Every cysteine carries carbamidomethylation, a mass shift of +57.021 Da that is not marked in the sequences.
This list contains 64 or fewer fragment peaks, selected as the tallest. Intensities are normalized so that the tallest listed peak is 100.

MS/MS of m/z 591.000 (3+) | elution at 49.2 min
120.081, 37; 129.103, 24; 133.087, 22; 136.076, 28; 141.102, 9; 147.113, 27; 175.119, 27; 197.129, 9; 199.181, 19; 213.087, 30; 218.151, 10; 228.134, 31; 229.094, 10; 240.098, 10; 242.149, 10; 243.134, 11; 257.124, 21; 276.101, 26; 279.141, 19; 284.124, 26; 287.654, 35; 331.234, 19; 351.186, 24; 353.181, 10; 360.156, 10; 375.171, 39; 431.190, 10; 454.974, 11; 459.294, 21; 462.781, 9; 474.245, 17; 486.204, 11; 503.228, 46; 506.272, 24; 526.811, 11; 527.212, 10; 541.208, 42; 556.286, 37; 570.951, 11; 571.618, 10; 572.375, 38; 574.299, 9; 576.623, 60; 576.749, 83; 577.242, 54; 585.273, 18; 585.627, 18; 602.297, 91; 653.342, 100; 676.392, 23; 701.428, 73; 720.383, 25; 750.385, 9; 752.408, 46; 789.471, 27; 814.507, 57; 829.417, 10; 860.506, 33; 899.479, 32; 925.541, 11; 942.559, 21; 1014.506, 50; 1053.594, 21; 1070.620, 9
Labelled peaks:
147.113 → y1+
218.151 → y2+
331.234 → y3+
459.294 → y4+
572.375 → y5+
701.428 → y6+
814.507 → y7+
942.559 → y8+
1070.620 → y9+
228.134 → b2+
375.171 → b3+
503.228 → b4+
602.297 → b5+
829.417 → b7+
129.103 → y1-H2O+
925.541 → y8-NH3+
462.781 → y8-H2O++
1053.594 → y9-NH3+
526.811 → y9-H2O++
486.204 → b4-NH3+
585.273 → b5-NH3+
574.299 → a5+
Potential peptides:
#1 VQM(ox)QVVQQLEIQLAK (toss-up, 50%)
#2 VQM(ox)QVVQQLELQLAK (toss-up, 50%)
The I/L forms fit the peaks equally well.
Measured neutral mass: 1769.978 Da

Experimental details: Sample origin: Homo sapiens. The enzyme used for digestion was trypsin. Ion dissociation was performed by HCD.